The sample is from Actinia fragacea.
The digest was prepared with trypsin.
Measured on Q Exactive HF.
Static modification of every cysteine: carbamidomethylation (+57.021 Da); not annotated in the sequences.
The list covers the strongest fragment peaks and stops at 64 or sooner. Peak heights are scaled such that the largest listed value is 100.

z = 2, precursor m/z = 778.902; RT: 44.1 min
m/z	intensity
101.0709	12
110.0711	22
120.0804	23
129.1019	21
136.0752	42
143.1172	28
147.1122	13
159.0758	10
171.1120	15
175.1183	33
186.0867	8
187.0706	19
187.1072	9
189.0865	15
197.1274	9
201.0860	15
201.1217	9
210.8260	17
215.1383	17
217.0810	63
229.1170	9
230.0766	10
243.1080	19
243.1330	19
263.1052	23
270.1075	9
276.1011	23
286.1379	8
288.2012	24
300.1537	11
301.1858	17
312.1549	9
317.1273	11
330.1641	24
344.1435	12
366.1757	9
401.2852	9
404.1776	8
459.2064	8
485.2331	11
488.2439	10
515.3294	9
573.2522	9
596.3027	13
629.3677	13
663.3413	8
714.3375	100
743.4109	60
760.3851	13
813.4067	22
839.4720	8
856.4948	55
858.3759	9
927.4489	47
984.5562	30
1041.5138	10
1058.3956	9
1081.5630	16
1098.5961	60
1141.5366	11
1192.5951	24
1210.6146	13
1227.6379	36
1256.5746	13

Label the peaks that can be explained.
y(1) +R = 175.1183; y(2) +I = 288.2012; y(3) +L = 401.2852; y(4) +N = 515.3294; y(5) +N = 629.3677; y(6) +N = 743.4109; y(7) +L = 856.4948; y(8) +Q = 984.5562; y(9) +N = 1098.5961; y(10) +E = 1227.6379; b(2) +SE = 217.0810; b(3) +L = 330.1641; b(4) +E = 459.2064; b(5) +N = 573.2522; y(7)-NH3 = 839.4720; y(9)-NH3 = 1081.5630; y(10)-NH3 = 1210.6146; b(3)-H2O = 312.1549; a(2) = 189.0865; int(LENQ) = 485.2331; immonium Q = 101.0709

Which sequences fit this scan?
SELENQLNNNLIR (prob. 0.99)